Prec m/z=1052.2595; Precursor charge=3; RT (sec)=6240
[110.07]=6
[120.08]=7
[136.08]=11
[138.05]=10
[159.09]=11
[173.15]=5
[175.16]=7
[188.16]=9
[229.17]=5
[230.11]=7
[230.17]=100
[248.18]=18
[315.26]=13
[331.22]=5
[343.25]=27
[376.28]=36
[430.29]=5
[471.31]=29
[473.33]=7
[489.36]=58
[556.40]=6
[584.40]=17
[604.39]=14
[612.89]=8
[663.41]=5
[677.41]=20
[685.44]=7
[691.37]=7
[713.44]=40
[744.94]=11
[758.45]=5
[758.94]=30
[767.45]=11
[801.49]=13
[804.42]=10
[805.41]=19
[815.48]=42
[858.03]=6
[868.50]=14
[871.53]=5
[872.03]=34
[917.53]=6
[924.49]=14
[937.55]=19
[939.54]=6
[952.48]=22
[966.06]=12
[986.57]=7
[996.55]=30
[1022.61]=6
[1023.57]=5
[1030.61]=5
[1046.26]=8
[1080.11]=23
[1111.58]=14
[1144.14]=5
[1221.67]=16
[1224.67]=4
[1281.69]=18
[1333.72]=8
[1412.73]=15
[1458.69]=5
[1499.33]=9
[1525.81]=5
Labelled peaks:
136.08,imm Y
230.11,internal GAT
230.17,intact tag
315.26,a1
343.25,b1
376.28,y1
471.31,b2
489.36,y2
556.40,a3
584.40,b3
604.39,y3
612.89,b7^2+
677.41,b8^2+
685.44,a4
713.44,b4
758.94,b9^2+
767.45,y4
815.48,b10^2+
868.50,y5
872.03,b11^2+
917.53,internal PGK[TMT6plex]EYL
937.55,b12^2+
939.54,y6
966.06,b13^2+
996.55,y7
1022.61,b14^2+
1046.26,parent-H2O^3+
1080.11,b15^2+
1111.58,y8
1144.14,b17^2+
1221.67,y18^2+
1224.67,y9
1281.69,y10
1412.73,y11
1525.81,y12
Ranked matches:
1. [TMT6plex]-LQLEPGK[TMT6plex]EYLIMGLDGATYDLK[TMT6plex]: very high, 99%
Modifications: a TMT 6/10/11-plex tag on the N-terminus, a TMT 6/10/11-plex tag on K7 and a TMT 6/10/11-plex tag on K22; Theoretical neutral mass: 3153.7604 Da; Matched intensity: 74%; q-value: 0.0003; Precursor neutral mass: 3153.757 Da

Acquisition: Sample source (organism): Bos taurus. Sample details: material: serum. Proteolytic enzyme: trypsin. Mass spectrometer: Q Exactive.